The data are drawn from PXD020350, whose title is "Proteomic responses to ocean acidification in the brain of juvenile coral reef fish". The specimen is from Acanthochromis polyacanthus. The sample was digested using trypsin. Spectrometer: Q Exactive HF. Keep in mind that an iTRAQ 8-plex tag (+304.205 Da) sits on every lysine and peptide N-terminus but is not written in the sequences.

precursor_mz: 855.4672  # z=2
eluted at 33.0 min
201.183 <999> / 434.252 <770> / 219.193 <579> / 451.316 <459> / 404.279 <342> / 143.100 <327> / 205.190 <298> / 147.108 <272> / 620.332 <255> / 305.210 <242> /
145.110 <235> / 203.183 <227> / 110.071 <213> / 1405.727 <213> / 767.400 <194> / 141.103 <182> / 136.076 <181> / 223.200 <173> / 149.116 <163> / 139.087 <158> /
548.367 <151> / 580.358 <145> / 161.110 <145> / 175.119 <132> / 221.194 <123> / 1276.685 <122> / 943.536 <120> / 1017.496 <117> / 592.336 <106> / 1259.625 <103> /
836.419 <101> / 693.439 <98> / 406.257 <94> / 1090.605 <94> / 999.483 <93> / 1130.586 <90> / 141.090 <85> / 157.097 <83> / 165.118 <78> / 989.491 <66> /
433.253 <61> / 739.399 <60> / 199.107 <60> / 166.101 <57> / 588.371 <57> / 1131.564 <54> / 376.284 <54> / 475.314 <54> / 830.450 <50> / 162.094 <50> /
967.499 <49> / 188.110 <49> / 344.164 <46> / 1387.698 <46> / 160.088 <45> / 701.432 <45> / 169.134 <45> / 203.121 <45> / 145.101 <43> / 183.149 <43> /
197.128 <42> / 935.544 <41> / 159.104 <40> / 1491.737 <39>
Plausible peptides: {"EWFSYLEK": "99%"}
Modifications: only the fixed ones | Elemental formula: C68[13C]14H120N16[15N]2O21 | Calculated monoisotopic mass: 1708.9286 Da | Error: -5.1 ppm | Explained intensity: 35% | Cleavages seen: 6 of 7 | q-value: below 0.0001 | Protein match: Astrocytic phosphoprotein PEA-15 (A0A3Q1FWW5) | Taxon: Acanthochromis polyacanthus | Precursor neutral mass: 1708.920 Da | Order not fixed by the main ion series: S4-Y5
Peak identities: 451.316 y(1) +K, 580.358 y(2) +E, 693.439 y(3) +L, 943.536 y(5) +SY, 1090.605 y(6) +F, 1276.685 y(7) +W, 434.252 b(1) +E, 620.332 b(2) +W, 767.400 b(3) +F, 1017.496 b(5) +SY, 1130.586 b(6) +L, 1259.625 b(7) +E, 836.419 b(4)-H2O, 999.483 b(5)-H2O, 406.257 a(1), 592.336 a(2), 739.399 a(3), 136.076 imm(Y), 305.210 intact tag